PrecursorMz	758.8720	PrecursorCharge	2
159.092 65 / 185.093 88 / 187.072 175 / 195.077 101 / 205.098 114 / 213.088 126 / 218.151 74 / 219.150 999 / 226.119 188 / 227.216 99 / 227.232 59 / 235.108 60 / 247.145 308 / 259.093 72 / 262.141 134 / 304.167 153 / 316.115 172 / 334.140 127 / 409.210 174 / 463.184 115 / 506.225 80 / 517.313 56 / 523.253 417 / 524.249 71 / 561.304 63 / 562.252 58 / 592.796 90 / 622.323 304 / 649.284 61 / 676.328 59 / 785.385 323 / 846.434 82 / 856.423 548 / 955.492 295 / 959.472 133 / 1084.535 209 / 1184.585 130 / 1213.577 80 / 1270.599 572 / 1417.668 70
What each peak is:
219.150: a2
1270.599: y11
856.423: y7
523.253: y4
785.385: y6
247.145: b2
622.323: y5
955.492: y8
1084.535: y9
187.072: int GQ(deam)
409.210: y3
316.115: int GQ(deam)E
304.167: b3
262.141: y2
334.140: int FGQ(deam)
463.184: int FGQ(deam)E
205.098: int FG
1213.577: y10
506.225: y4-NH3
259.093: int Q(deam)E
524.249: int YVNF
1417.668: y12
235.108: int AY
562.252: b5
Interpretation: VFGQ(deam)EVAYVNFDK (0.99)
PTMs: deamidation on Q4 | Formula: C71H101N15O22 | Precursor mass error: +3.2 ppm | Explained intensity: 79% | Cleavages seen: 11 of 12 | Observed mass: 1515.729 Da | Order not shown by the fragments: D12-K13

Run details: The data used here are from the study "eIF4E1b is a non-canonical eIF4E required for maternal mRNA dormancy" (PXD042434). Taxonomy: Danio rerio. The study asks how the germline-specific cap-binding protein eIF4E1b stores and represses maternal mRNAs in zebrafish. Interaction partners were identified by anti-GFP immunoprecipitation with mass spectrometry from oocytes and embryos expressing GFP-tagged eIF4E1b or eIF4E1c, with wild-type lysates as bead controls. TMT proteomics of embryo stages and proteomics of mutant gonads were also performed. The digesting enzyme was trypsin. These are HCD spectra.